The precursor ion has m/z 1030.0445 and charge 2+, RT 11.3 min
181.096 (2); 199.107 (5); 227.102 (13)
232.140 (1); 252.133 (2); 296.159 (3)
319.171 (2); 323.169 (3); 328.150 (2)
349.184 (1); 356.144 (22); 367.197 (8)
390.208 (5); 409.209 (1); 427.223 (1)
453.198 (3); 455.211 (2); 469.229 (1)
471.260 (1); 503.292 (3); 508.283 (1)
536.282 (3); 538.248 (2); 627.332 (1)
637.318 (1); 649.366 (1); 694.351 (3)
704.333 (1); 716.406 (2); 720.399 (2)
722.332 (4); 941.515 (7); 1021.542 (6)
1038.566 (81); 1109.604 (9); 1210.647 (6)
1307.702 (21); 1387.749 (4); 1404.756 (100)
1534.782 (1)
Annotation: 232.140 is y2 | 319.171 is y3 | 390.208 is y4 | 503.292 is y5 | 716.406 is y7 | 941.515 is y9 | 1038.566 is y10 | 1109.604 is y11 | 1210.647 is y12 | 1307.702 is y13 | 1404.756 is y14 | 637.318 is b6-H2O | 181.096 is int. PT-H2O | 199.107 is int. PT | 227.102 is int. PE | 296.159 is int. PPT | 323.169 is int. PPQ | 356.144 is int. PEE | 367.197 is int. PPTA | 453.198 is int. PEEP | 469.229 is int. LPEE | 536.282 is int. PPQNV | 649.366 is int. PPQNVI
Peptide: VSLPEEPPTAPPQNVIASGR
Confidence: confident, 99%
Mods: none
Precursor mass error: -0.1 ppm
Intensity explained: 89%
Bond coverage: 11 of 19
Order not fixed by the main ion series: V1-E6, P12-Q13, N14-V15, G19-R20

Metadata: The proteins underwent trypsin digestion. Spectrometer: Orbitrap Fusion Lumos.